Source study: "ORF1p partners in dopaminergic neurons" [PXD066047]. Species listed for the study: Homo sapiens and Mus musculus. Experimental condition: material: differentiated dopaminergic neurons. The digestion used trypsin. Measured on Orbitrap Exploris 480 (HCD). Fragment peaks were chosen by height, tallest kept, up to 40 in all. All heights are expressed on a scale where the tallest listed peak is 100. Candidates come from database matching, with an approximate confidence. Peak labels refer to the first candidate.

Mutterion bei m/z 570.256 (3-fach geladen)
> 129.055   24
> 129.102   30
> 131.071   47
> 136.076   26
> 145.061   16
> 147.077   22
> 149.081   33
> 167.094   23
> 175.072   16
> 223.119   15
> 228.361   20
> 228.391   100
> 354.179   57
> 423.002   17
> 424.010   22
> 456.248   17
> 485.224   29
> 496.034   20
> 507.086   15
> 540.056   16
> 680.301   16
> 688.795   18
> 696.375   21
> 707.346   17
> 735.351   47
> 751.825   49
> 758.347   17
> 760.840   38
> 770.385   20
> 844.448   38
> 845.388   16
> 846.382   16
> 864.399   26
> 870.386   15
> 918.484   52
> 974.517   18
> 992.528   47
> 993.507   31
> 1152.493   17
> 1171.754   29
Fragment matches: 758.347 y9; 845.388 y10 +S; 175.072 b2 +SS; 735.351 b7; 864.399 b8 +E; 1152.493 b12; 688.795 b14^2 +HS; 760.840 b16^2 +SG; 846.382 b8-H2O; 751.825 b16-H2O^2; 147.077 a2; 136.076 imm. Y
Proposed peptides:
* SSSRGPYESGSGHSSGLG - 0.90
Molecular formula: C68H105N23O29
Bonds covered: 7 of 17
Taxon: Homo sapiens
Measured neutral mass: 1707.746 Da
Stretches of unproven order: S3-Y7, G10-G12, H13-S14, S15-G16, L17-G18